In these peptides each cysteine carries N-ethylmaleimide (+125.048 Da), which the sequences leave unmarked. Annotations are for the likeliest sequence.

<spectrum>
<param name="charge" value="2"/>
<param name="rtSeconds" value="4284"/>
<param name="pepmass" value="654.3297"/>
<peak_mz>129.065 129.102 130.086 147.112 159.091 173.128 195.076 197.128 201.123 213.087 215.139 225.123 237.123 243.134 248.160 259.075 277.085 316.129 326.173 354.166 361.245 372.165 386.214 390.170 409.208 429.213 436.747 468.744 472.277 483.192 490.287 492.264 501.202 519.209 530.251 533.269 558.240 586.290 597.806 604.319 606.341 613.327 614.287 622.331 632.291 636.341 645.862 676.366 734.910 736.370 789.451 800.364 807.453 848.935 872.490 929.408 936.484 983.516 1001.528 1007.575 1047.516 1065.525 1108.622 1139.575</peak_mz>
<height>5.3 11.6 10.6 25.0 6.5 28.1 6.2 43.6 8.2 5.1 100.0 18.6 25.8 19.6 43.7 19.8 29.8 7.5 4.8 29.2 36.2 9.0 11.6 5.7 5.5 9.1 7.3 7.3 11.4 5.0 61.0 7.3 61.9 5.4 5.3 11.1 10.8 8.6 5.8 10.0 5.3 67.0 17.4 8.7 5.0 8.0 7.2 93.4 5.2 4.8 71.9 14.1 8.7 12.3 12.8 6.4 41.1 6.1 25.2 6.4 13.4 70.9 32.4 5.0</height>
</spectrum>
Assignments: 147.112 y1 | 248.160 y2 | 361.245 y3 | 490.287 y4 | 676.366 y5 | 789.451 y6 | 936.484 y7 | 468.744 y7^2 | 1065.525 y8 | 533.269 y8^2 | 243.134 b2 | 519.209 b4 | 632.291 b5 | 129.102 y1-H2O | 130.086 y1-NH3 | 472.277 y4-H2O | 872.490 y7-CH4SO | 436.747 y7-CH4SO^2 | 1001.528 y8-CH4SO | 1047.516 y8-H2O | 225.123 b2-H2O | 354.166 b3-H2O | 501.202 b4-H2O | 614.287 b5-H2O | 800.364 b6-H2O | 929.408 b7-H2O | 215.139 a2 | 622.331 precursor-CH4SO^2 | 259.075 EM(ox)-H2O internal | 277.085 EM(ox) internal | 316.129 WE internal | 390.170 IEM(ox) internal | 429.213 LWE internal | 159.091 imm. W
Top hit: EIEM(ox)LWELTK
Assignment confidence: 99%
Modifications: oxidation on M4
Chemical formula: C59H94N12O19S
Mass error: -2.3 ppm
Intensity explained: 71%
Backbone bonds with an ion: 8 of 9
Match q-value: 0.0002
Neutral mass: 1306.645 Da

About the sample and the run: Species listed for the study: Yarrowia lipolytica and Rhodotorula toruloides. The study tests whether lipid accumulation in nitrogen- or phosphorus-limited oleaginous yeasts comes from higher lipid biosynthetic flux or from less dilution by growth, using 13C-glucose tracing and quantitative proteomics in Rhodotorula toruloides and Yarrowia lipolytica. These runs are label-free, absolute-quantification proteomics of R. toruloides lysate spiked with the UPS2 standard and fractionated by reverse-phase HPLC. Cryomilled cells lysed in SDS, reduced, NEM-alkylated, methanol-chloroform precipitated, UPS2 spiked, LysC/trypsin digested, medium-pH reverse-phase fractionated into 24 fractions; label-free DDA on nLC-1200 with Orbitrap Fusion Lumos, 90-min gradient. Recorded for this sample: strain: IFO0880; material: cells; method: label-free data-dependent acquisition, Orbitrap Fusion Lumos. Proteolysis: trypsin. How were the ions fragmented? By HCD.